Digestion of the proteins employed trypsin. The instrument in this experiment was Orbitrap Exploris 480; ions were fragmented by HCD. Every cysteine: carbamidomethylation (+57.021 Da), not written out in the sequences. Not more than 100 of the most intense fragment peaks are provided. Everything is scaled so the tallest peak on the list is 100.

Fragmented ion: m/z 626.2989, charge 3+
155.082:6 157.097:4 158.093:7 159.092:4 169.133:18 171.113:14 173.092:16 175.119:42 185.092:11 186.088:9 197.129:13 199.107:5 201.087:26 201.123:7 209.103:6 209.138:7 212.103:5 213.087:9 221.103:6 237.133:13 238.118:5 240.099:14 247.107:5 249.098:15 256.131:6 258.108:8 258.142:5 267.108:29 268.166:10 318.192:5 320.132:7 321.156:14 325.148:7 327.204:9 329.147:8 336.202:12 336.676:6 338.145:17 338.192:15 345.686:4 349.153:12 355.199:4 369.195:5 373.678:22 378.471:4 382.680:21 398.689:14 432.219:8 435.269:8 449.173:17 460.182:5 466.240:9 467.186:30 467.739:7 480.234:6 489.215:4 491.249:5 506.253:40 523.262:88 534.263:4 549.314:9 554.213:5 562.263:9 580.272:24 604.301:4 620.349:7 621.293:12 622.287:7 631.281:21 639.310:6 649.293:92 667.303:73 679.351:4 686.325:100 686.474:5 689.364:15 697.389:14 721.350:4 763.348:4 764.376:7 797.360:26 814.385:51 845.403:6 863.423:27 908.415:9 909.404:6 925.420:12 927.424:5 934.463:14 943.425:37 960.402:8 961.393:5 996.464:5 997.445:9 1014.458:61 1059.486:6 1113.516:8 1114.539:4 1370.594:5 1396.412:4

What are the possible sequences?
EHAELSPVAEQYGQYR
Confidence: very strong

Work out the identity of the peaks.
157.10 → internal SP-CO
158.09 → y1-NH3
169.13 → internal PV-CO
171.11 → internal VA
173.09 → internal AE-CO
175.12 → y1
185.09 → internal SP
186.09 → internal GQ
197.13 → internal PV
201.09 → internal AE
201.12 → internal LS
209.10 → internal HA
240.10 → internal EQ-H2O
249.10 → b2-H2O
258.11 → internal EQ
267.11 → b2
268.17 → internal PVA
320.13 → b3-H2O
321.16 → y2-NH3
325.15 → b6-H2O 2+
329.15 → internal AEQ
338.15 → b3
349.15 → internal QYG
355.20 → internal SPVA
373.68 → b7-H2O 2+
382.68 → b7 2+
432.22 → b8 2+
449.17 → b4-H2O
466.24 → y3
467.19 → b4
467.74 → b9 2+
523.26 → y4
562.26 → b5-H2O
580.27 → b5
639.31 → a6
649.29 → b6-H2O
667.30 → b6
686.33 → y5
797.36 → y6-NH3
814.39 → y6
863.42 → b8
925.42 → y7-H2O
934.46 → b9
943.43 → y7
997.45 → y8-NH3
1014.46 → y8